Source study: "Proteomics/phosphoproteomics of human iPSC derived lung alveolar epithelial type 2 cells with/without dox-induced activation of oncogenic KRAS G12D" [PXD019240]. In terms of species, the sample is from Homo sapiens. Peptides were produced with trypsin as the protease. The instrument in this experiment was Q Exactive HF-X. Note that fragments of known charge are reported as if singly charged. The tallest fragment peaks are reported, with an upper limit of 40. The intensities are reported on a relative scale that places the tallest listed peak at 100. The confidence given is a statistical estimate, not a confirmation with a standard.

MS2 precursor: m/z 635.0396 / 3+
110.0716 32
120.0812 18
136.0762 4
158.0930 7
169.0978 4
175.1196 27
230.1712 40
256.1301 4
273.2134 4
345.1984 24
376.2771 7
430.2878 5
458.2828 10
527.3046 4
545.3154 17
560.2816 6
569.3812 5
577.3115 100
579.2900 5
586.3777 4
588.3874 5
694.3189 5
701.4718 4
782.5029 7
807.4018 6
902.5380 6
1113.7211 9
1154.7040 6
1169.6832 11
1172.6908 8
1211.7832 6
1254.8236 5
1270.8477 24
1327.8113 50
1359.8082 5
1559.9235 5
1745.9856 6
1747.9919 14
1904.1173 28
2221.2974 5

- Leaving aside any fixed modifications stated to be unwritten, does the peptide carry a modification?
  Yes. Present: a TMT 6/10/11-plex tag on the N-terminus and a TMT 6/10/11-plex tag on K7.

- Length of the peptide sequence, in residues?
  Residues: 13.

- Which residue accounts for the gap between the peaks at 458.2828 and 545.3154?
  The observed gap, 87.0326, agrees with the residue mass of serine (S), 87.0320.

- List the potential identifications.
  [TMT6plex]-DISPVLK[TMT6plex]DPASFR (99%)

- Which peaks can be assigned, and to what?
  * 175.1196 = y1
* 577.3115 = y5
* 345.1984 = b1
* 458.2828 = b2
* 545.3154 = b3
* 1211.7832 = b7
* 158.0930 = y1-NH3
* 560.2816 = y5-NH3
* 527.3046 = b3-H2O
* 430.2878 = a2
* 169.0978 = internal-PA
* 256.1301 = internal-PAS
* 586.3777 = internal-LK[TMT6plex]D
* 782.5029 = internal-PVLK[TMT6plex]D
* 120.0812 = Imm-F
* 230.1712 = tag ion

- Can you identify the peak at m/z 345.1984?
  The ion observed at m/z 345.1984 is b1. It represents the first residue (D), charge 1+.

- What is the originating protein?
  Adenine phosphoribosyltransferase (APRT, P07741), residues 28 to 40.